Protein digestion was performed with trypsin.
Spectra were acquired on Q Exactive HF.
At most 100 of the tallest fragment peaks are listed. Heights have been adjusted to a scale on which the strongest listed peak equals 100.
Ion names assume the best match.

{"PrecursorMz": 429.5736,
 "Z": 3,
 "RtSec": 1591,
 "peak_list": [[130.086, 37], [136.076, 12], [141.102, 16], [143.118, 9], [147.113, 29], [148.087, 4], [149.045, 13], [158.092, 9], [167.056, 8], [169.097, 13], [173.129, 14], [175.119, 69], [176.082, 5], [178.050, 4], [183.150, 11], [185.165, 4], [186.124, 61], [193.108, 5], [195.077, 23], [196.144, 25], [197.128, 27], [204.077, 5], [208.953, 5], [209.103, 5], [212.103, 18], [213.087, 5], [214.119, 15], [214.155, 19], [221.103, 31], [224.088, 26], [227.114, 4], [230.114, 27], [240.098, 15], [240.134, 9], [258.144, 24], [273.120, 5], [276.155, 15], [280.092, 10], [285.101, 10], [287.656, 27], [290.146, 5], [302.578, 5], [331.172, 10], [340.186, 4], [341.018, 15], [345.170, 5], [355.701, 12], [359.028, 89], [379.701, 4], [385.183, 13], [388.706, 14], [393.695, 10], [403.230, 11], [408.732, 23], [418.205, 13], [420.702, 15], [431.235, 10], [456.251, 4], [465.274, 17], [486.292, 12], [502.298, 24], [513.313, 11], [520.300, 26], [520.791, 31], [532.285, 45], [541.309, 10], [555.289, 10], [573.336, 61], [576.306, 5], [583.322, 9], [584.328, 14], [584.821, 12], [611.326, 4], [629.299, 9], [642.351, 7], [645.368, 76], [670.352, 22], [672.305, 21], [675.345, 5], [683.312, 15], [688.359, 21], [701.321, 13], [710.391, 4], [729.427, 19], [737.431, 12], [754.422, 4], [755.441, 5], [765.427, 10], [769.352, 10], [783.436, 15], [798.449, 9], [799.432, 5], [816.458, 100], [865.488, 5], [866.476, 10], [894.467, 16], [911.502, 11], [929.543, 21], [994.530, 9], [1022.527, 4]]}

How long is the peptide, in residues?
11 residues in total.

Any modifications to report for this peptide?
Nope.

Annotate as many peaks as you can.
130.086 (y1-NH3) | 147.113 (y1) | 212.103 (b2-H2O) | 213.087 (b2-NH3) | 230.114 (b2) | 258.144 (y2-H2O) | 276.155 (y2) | 331.172 (internal SSR) | 340.186 (internal PIE) | 408.732 (y7^2+) | 465.274 (y8^2+) | 486.292 (y4) | 520.300 (y9-H2O^2+) | 520.791 (y9-NH3^2+) | 584.328 (y10-H2O^2+) | 584.821 (y10-NH3^2+) | 729.427 (y6) | 798.449 (y7-H2O) | 799.432 (y7-NH3) | 816.458 (y7) | 929.543 (y8) | 994.530 (b9-NH3)

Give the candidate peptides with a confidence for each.
TQQISSRPIEK
Confidence: firm
Competing matches: none

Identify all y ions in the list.
y1, y2, y4, y6, y7 and y8.

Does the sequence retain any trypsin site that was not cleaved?
None were missed.

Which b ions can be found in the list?
b2.